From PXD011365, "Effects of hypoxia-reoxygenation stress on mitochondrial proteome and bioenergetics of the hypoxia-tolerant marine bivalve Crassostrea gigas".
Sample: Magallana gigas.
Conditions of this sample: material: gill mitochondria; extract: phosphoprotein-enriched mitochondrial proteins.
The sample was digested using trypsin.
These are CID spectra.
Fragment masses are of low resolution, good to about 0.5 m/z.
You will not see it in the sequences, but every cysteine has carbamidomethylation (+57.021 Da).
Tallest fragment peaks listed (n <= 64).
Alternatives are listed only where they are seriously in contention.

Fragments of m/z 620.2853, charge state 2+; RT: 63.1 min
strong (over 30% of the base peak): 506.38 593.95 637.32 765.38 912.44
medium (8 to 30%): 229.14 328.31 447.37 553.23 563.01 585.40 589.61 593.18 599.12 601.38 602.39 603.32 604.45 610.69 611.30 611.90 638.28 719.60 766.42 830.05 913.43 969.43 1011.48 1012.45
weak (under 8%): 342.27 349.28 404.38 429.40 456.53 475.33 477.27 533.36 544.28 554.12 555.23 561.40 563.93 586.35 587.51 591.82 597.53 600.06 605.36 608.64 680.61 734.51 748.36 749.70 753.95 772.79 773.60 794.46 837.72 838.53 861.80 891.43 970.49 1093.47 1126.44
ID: IDVFQCQSDK
Certainty: 99%
Theoretical neutral mass: 1238.5601 Da; Error: -3.3 ppm; Share of listed intensity explained: 42%; Measured neutral mass: 1238.556 Da; Stretches of unproven order: S8-D9
Peak annotations: 229.14 = b2, 328.31 = b3, 349.28 = y3, 447.37 = a4, 475.33 = b4, 477.27 = y4, 506.38 = y8^2, 585.40 = b5-18, 611.30 = p-18^2, 637.32 = y5, 638.28 = y5 M+1, 748.36 = y6-17, 765.38 = y6, 766.42 = y6 M+1, 891.43 = b7, 912.44 = y7, 913.43 = y7 M+1, 1011.48 = y8, 1012.45 = y8 M+1, 1093.47 = b9, 1126.44 = y9